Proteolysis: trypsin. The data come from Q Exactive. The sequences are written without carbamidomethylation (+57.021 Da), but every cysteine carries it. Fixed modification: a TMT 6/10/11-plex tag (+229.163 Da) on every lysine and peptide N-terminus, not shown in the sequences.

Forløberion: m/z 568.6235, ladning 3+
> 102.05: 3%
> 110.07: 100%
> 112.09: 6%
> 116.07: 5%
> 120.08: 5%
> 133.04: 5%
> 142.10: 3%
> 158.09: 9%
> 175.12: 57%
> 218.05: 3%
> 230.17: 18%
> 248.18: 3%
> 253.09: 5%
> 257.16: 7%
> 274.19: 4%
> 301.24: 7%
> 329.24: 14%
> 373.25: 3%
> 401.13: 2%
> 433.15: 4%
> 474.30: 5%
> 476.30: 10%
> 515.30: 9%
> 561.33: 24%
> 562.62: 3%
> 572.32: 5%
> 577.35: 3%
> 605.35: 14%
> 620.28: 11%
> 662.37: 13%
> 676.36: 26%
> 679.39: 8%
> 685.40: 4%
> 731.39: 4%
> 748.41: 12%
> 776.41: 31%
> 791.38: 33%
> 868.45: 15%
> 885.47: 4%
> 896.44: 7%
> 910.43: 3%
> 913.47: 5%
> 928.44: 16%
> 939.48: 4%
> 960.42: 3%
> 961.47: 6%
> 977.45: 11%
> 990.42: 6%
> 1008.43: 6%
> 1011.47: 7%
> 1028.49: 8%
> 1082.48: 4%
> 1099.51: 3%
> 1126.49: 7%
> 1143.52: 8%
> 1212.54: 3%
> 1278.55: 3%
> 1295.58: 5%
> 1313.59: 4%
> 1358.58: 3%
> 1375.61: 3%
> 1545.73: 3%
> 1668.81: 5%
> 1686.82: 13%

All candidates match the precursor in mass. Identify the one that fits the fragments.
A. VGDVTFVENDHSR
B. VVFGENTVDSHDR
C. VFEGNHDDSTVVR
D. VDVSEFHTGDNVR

Option C: VFEGNHDDSTVVR. Number of matched b and y ions: 3 for A, 3 for B, 18 for C and 4 for D.

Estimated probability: 0.99
Annotated peaks: 110.07 [Imm-H]; 175.12 [y1]; 791.38 [y7]; 776.41 [b5]; 676.36 [y6]; 561.33 [y5]; 230.17 [whole tag]; 928.44 [y8]; 329.24 [b1]; 605.35 [b3]; 662.37 [b4]; 748.41 [a5]; 476.30 [b2]; 158.09 [y1-NH3]; 1028.49 [b7]; 1143.52 [b8]; 301.24 [a1]; 896.44 [b6-NH3]; 1126.49 [b8-NH3]; 257.16 [y2-NH3]; 1011.47 [b7-NH3]; 112.09 [Imm-R-NH3]; 913.47 [b6]; 474.30 [y4]; 253.09 [internal HD]; 120.08 [Imm-F]; 1082.48 [y10-NH3]; 885.47 [a6]; 274.19 [y2]; 1313.59 [b10-H2O]; 577.35 [a3]; 373.25 [y3]; 1099.51 [y10]; 1375.61 [y12]; 562.62 [precursor-H2O+++]; 1212.54 [b9-H2O]; 102.05 [Imm-E]; 1358.58 [y12-NH3]; 910.43 [y8-H2O]